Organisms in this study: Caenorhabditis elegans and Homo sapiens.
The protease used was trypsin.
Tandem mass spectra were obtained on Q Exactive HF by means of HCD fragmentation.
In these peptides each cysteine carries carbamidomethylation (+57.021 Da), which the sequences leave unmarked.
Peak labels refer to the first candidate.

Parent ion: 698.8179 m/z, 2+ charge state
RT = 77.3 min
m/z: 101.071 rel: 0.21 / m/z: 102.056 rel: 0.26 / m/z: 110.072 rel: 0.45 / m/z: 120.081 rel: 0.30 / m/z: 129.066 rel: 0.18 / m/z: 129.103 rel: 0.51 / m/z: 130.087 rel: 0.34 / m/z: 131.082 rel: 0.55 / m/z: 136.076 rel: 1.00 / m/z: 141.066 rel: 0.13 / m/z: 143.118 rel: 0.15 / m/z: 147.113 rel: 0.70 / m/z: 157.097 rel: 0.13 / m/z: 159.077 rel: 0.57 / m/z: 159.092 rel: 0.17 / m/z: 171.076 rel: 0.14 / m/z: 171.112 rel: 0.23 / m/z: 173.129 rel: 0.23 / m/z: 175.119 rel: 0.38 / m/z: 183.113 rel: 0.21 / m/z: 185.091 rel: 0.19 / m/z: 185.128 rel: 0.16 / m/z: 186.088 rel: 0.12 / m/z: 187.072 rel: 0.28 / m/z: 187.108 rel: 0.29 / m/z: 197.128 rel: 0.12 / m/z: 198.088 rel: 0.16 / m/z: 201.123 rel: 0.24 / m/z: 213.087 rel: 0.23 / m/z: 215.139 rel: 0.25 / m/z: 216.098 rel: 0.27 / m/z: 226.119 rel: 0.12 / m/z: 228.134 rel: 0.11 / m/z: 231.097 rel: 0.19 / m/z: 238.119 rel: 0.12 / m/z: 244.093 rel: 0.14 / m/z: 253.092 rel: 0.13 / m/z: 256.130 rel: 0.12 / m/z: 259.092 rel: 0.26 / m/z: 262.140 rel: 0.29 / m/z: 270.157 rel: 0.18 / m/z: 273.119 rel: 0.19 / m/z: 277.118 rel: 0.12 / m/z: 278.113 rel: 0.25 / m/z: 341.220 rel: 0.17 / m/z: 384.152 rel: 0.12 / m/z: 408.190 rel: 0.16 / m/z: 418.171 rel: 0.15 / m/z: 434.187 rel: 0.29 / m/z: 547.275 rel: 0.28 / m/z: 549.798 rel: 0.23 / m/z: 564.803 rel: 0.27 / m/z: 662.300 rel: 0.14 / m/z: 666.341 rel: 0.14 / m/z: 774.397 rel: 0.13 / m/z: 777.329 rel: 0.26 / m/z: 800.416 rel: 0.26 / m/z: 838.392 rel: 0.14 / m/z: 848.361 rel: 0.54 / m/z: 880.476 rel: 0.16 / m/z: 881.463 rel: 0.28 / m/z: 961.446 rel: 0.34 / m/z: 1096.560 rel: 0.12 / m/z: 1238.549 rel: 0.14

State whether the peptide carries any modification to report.
None.

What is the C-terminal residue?
K (lysine).

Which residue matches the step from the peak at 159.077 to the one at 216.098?
With a residue mass of 57.021, glycine (G) matches the gap of 57.021.

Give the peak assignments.
147.11 y1 +K, 262.14 y2 +D, 434.19 y4 +GD, 547.28 y5 +L, 662.30 y6 +D, 777.33 y7 +D, 848.36 y8 +A, 961.45 y9 +L, 1238.55 y12 +GGY, 159.08 b2 +SA, 216.10 b3 +G, 273.12 b4 +G, 129.10 y1-H2O, 130.09 y1-NH3, 141.07 b2-H2O, 198.09 b3-H2O, 418.17 b5-H2O, 131.08 a2, 101.07 int(AG-CO), 129.07 int(AG), 143.12 int(LG-CO), 171.11 int(LG), 185.13 int(LA), 186.09 int(AGG), 187.07 int(AD), 278.11 int(GGY), 136.08 imm Y

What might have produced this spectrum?
SAGGYLADDLGDDK, 99%

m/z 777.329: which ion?
m/z 777.329 is due to y7, that is, the last 7 residues (DDLGDDK), charge 1+.

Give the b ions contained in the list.
b2, b3 and b4.